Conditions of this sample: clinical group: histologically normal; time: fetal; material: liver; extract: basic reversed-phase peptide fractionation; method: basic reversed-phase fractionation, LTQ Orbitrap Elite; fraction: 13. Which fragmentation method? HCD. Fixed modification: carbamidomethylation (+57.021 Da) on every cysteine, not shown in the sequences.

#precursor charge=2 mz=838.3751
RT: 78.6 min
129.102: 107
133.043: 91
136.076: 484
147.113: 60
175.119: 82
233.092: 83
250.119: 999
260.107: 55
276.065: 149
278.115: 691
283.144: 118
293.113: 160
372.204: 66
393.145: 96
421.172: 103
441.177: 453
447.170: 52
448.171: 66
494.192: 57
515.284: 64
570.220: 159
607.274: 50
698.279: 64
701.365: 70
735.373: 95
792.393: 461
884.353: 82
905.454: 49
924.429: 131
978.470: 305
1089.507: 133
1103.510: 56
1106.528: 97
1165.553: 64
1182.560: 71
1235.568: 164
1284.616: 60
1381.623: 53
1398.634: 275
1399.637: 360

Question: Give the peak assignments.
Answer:
* 393.145 = y3+
* 494.192 = y4+
* 607.274 = y5+
* 735.373 = y6+
* 792.393 = y7+
* 978.470 = y8+
* 1106.528 = y9+
* 1235.568 = y10+
* 278.115 = b2+
* 441.177 = b3+
* 570.220 = b4+
* 698.279 = b5+
* 884.353 = b6+
* 1182.560 = b9+
* 1398.634 = b11+
* 1089.507 = y9-NH3+
* 260.107 = b2-H2O+
* 250.119 = a2+
* 276.065 = internal-DC
* 293.113 = internal-YE
* 372.204 = internal-WGK
* 421.172 = internal-YEQ
* 133.043 = immonium C(cam)
* 136.076 = immonium Y
* 1399.637 = b11+ isotope

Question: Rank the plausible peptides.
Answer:
* NYYEQWGKLTDCV 99%

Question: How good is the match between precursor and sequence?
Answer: We calculate m/z 838.3747, so the error is +0.5 ppm.